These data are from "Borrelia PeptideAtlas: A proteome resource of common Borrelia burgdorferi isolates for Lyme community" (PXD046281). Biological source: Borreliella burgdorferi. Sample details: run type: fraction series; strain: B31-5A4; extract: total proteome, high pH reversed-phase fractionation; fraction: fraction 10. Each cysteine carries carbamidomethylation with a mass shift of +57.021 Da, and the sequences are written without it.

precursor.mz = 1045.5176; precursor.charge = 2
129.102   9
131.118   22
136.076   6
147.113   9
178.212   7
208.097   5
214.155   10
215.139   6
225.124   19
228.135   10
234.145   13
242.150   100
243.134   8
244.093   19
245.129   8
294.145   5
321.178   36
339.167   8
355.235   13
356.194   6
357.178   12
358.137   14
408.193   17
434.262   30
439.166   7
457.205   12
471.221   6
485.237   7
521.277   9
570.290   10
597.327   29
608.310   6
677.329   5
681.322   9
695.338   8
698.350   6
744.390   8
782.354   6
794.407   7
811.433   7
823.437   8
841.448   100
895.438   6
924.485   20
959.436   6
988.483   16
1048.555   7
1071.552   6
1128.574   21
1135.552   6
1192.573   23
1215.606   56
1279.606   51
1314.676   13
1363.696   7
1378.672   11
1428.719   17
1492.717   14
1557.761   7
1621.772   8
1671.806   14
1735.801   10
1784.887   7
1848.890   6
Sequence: IQINENVSGFM[+15.9949]PFYLSSK (near certain)
PTMs: oxidation on M11; Error: +0.8 ppm; Share of listed intensity explained: 89%; Precursor neutral mass: 2089.021 Da; Order not shown by the fragments: I1-Q2
Peak assignments: 841.448 y7 | 242.150 b2 | 1215.606 y11-CH4SO | 1279.606 y11 | 321.178 y3 | 434.262 y4 | 597.327 y5 | 1192.573 y10 | 1128.574 y10-CH4SO | 924.485 y8-CH4SO | 225.124 b2-NH3 | 244.093 internal-NE | 408.193 internal-PFY | 1428.719 y13-CH4SO | 988.483 y8 | 1492.717 y13 | 1671.806 y15-CH4SO | 358.137 internal-NEN | 1314.676 y12-CH4SO | 355.235 b3 | 234.145 y2 | 357.178 internal-INE | 457.205 internal-NENV | 1378.672 y12 | 228.135 internal-IN | 214.155 a2 | 1735.801 y15 | 147.113 y1 | 129.102 y1-H2O | 681.322 y12-NH3++ | 521.277 internal-PFYL | 245.129 internal-PF | 695.338 b6-NH3 | 823.437 y7-H2O | 1621.772 y14 | 744.390 y6 | 339.167 internal-INE-H2O | 485.237 internal-QINE | 439.166 internal-SGFM[+15.9949] | 811.433 b7 | 794.407 b7-NH3 | 1557.761 y14-CH4SO | 1784.887 y16-CH4SO | 471.221 internal-INEN | 608.310 internal-PFYLS | 1071.552 y9-CH4SO | 1135.552 y9 | 356.194 internal-QIN | 136.076 imm. Y | 1848.890 y16